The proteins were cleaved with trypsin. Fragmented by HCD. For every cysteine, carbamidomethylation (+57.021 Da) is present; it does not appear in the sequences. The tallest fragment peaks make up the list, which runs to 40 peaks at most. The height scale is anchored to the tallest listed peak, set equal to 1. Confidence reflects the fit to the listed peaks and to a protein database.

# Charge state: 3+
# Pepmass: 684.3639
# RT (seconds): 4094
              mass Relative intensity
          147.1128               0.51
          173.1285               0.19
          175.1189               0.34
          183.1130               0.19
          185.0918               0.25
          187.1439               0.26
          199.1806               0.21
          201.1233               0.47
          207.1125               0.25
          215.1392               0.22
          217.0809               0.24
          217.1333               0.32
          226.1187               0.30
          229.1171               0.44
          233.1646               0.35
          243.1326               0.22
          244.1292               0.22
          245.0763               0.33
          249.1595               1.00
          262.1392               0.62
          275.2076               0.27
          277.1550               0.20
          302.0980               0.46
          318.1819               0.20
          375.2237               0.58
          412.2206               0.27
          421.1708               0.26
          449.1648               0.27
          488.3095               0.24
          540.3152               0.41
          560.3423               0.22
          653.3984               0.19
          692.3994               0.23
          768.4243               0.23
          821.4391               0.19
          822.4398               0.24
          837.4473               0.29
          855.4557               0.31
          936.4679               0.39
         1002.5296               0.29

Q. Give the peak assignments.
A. 147.1128 -> y1 | 262.1392 -> y2 | 375.2237 -> y3 | 488.3095 -> y4 | 692.3994 -> y6 | 821.4391 -> y7 | 936.4679 -> y8 | 540.3152 -> b6 | 653.3984 -> b7 | 768.4243 -> b8 | 855.4557 -> b9 | 1002.5296 -> b10 | 244.1292 -> y2-H2O | 837.4473 -> b9-H2O | 302.0980 -> DEG internal | 318.1819 -> GFI internal | 412.2206 -> PGGSL internal | 449.1648 -> DEGF internal

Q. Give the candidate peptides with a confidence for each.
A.
1. KPGGSLIDSFLDEGFILDK (confidence 95%)

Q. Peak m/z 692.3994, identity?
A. What appears at m/z 692.3994 is y6, namely the last 6 residues (GFILDK), charge 1+.

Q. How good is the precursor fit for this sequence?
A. The deviation from the calculated m/z of 684.3614 is +3.7 ppm.